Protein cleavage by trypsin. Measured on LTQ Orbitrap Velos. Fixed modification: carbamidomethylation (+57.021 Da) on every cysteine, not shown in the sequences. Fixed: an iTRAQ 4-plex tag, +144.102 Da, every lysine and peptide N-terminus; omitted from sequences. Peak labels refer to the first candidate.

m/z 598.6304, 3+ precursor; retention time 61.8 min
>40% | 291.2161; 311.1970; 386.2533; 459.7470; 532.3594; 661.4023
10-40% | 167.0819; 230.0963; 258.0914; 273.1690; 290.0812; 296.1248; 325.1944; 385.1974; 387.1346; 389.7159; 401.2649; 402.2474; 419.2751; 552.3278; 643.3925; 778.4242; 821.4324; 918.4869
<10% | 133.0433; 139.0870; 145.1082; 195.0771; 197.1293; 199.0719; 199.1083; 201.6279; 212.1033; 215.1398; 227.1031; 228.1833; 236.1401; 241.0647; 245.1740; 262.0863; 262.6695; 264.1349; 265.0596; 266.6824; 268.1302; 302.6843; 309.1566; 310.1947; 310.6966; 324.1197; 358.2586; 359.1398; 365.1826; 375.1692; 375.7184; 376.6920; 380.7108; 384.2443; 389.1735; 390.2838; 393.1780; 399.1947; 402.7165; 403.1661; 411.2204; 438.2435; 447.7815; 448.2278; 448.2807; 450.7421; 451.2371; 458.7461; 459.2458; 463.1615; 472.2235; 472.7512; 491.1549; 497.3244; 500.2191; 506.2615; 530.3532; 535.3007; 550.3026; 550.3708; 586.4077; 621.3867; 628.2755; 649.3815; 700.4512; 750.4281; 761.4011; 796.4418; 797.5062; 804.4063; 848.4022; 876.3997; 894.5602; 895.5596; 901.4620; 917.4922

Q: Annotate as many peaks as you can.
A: y1 = 291.2161 | y2 = 419.2751 | y3 = 532.3594 | y3^2+ = 266.6824 | y4 = 661.4023 | y5 = 821.4324 | y5^2+ = 411.2204 | y6 = 918.4869 | y6^2+ = 459.7470 | b1 = 273.1690 | b2 = 386.2533 | b6 = 876.3997 | y2-H2O = 401.2649 | y2-NH3 = 402.2474 | y2-NH3^2+ = 201.6279 | y4-H2O = 643.3925 | y5-NH3 = 804.4063 | y6-NH3 = 901.4620 | y6-H2O^2+ = 450.7421 | y6-NH3^2+ = 451.2371 | b4-H3PO4 = 552.3278 | b5-H3PO4 = 649.3815 | b6-H3PO4 = 778.4242 | a1 = 245.1740 | a2 = 358.2586 | a6 = 848.4022 | PE-CO internal = 199.1083 | PE internal = 227.1031 | PC-CO internal = 230.0963 | PC internal = 258.0914 | CE-CO internal = 262.0863 | PS[Phospho] internal = 265.0596 | CE internal = 290.0812 | EPC internal = 387.1346 | CEI internal = 403.1661 | PS[Phospho]PE internal = 491.1549 | PCEI internal = 500.2191 | PCEIQ internal = 628.2755 | imm C(cam) = 133.0433 | whole tag = 145.1082

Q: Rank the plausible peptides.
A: QLPS[Phospho]PEPCEIQK, 0.99

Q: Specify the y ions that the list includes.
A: y1, y2, y3, y4, y5 and y6.

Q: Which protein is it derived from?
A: Deubiquitinase MYSM1 (MYSM1, Q5VVJ2), residues 337 to 348.